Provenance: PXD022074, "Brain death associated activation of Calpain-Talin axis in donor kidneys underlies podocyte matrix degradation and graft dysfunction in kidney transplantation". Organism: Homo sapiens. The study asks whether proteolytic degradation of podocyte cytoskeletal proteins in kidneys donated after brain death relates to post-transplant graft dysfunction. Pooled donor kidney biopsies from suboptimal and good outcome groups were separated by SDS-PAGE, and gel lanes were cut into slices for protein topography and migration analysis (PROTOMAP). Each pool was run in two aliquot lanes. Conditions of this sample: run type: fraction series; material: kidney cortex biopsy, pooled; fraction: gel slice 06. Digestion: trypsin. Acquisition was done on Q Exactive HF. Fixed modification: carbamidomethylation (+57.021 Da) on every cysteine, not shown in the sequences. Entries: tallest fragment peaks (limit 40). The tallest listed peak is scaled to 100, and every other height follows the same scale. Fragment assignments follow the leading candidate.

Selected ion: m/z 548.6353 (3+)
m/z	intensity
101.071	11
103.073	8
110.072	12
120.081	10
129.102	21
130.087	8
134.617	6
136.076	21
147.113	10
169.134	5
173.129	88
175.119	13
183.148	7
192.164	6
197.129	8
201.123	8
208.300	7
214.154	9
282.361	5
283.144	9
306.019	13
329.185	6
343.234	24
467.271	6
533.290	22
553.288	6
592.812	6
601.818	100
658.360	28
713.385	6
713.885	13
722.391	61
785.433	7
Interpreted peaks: 175.119: y1 +R; 533.290: y4 +IMN; 553.288: y9^2; 601.818: y10^2 +P; 658.360: y11^2 +L; 722.391: y12^2 +Q; 201.123: b2 +SI; 329.185: b3 +Q; 592.812: y10-H2O^2; 713.385: y12-H2O^2; 173.129: a2; 101.071: immonium Q
Top hit: SIQLPTTVRDIMNR [very likely, 90%]
Mods: none
Formula: C69H122N22O22S
Calculated monoisotopic mass: 1642.8825 Da
Mass error: +1.0 ppm
Bonds covered: 6 of 13
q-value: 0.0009
Source protein: Aminopeptidase N (ANPEP, P15144)
Residues: 529-542
Residues the ladder does not order: S1-I2, T6-D10, I11-N13